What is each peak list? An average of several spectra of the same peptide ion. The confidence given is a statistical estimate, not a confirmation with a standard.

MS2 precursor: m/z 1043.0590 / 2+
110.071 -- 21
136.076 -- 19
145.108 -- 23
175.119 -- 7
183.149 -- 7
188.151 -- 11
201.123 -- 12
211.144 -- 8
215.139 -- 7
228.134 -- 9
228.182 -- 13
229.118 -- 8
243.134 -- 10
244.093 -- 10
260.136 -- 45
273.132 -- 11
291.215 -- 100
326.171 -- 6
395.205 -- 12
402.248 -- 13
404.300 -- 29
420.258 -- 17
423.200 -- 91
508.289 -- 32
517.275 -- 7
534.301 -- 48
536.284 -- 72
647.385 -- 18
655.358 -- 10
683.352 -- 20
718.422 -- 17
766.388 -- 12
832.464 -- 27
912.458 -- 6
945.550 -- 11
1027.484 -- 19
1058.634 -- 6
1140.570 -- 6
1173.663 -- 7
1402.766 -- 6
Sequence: [+144.1021]-DYIFTQDLINAINEK[+144.1021]
How sure: 99%
PTMs: an iTRAQ 4-plex tag on the N-terminus and an iTRAQ 4-plex tag on K15; Calculated monoisotopic mass: 2084.1034 Da
Fragment matches: y1+ (291.215); b2+ (423.200); b3+ (536.284); y3+ (534.301); b1+ (260.136); a3+ (508.289); y6+ (832.464); tag ion (145.108); b4+ (683.352); b7+ (1027.484); immonium Y (136.076); y4+ (647.385); y5+ (718.422); y2+ (420.258); y2-H2O+ (402.248); int. DL-CO (201.123); a2+ (395.205); b5-H2O+ (766.388); y7+ (945.550); int. QD (244.093); a4+ (655.358); int. IN (228.134); int. DL (229.118); y3-NH3+ (517.275); y9+ (1173.663); b8+ (1140.570); y8+ (1058.634); b6+ (912.458); y11+ (1402.766)

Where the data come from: The sample material stems from Plasmodium falciparum. Fragmentation was carried out by HCD.